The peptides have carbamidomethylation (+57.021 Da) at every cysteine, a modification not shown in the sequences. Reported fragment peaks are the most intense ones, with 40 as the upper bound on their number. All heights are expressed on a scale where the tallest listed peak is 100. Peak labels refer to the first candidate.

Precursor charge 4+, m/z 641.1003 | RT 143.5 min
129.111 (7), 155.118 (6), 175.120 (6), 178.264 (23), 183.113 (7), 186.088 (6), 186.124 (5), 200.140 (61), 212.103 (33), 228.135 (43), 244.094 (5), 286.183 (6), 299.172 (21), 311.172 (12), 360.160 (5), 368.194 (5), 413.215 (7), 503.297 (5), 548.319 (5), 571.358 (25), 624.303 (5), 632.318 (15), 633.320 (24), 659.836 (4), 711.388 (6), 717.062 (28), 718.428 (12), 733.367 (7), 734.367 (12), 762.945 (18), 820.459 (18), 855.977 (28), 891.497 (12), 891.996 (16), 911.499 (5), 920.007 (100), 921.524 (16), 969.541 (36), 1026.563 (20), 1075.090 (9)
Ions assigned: 175.120 [y1 +R]; 571.358 [y5]; 286.183 [y5(2+)]; 718.428 [y6 +F]; 762.945 [y13(2+)]; 820.459 [y14(2+) +D]; 855.977 [y15(2+) +A]; 891.497 [y16(2+) +A]; 920.007 [y17(2+) +G]; 969.541 [y18(2+) +V]; 1026.563 [y19(2+) +N]; 1075.090 [y20(2+) +P]; 717.062 [y20(3+)]; 228.135 [b2 +NL]; 299.172 [b3 +A]; 413.215 [b4 +N]; 911.499 [y17-NH3(2+)]; 200.140 [a2]; 186.088 [internal-AN]; 212.103 [internal-NP]; 311.172 [internal-PNV]; 368.194 [internal-PNVG]; 891.996 [y16(2+) M+1]
Interpretation: NLANPNVGAADFVRPGHIFPLVSR 99%
Mods: none
Monoisotopic mass: 2560.3663 Da
Error: +2.3 ppm
Share of listed intensity explained: 77%
Bond coverage: 13 of 23
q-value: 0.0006
Precursor neutral mass: 2560.372 Da
Stretches of unproven order: N1-L2, F12-I18, P20-S23

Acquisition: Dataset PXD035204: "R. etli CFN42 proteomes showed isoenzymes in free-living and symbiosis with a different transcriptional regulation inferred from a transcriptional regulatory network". This one is from Rhizobium etli CFN 42. Experimental condition: strain: CFN42; material: free-living cells; setting: free-living culture; time: 6 h growth; medium: minimal medium with ammonium chloride and succinate. Proteins were subjected to digestion with trypsin. Recorded with HCD fragmentation (instrument: LTQ).